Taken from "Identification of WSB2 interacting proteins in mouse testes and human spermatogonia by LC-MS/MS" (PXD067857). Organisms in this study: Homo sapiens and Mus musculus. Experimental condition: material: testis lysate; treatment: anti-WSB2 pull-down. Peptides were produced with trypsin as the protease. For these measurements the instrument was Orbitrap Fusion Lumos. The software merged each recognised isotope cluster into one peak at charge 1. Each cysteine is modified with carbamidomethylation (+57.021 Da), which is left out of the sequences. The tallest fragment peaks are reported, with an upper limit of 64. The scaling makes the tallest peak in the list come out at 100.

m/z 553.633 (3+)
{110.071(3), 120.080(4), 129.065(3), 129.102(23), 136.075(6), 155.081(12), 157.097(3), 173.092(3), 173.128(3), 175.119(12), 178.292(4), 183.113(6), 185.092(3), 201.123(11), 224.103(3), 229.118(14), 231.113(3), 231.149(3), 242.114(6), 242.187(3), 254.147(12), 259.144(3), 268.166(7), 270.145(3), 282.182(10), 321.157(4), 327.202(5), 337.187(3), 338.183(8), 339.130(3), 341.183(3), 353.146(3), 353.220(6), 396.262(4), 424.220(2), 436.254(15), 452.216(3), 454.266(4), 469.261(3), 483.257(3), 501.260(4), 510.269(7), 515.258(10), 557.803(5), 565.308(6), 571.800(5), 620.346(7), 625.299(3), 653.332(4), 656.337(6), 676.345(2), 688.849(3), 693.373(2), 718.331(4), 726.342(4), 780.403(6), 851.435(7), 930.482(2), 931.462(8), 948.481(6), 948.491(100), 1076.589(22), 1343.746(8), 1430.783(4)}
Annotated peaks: y1 (175.119), y2 (338.183), y4 (565.308), y5 (693.373), y6 (780.403), y7 (851.435), y8 (948.491), y9 (1076.589), y12 (1343.746), y13 (1430.783), b2 (229.118), y2-NH3 (321.157), y5-NH3 (676.345), y8-H2O (930.482), y8-NH3 (931.462), b5-H2O (452.216), a2 (201.123), int PG (155.081), int SP-CO (157.097), int SP (185.092), int SPG-H2O (224.103), int SPG (242.114), int LK (242.187), int PGL (268.166), int PGLK (396.262), Y immonium (136.075)
Shortlist:
- IDSPGLKPASQQVYR - almost certain, 99%
PTMs: none | Elemental formula: C73H119N21O23 | Theoretical neutral mass: 1657.8788 Da | Share of listed intensity explained: 58% | Backbone bonds with an ion: 10 of 14 | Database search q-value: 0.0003 | Source protein: Zona occludens protein 1 (Tjp1, B9EHJ3) | Residues: 910-924 | Measured neutral mass: 1657.877 Da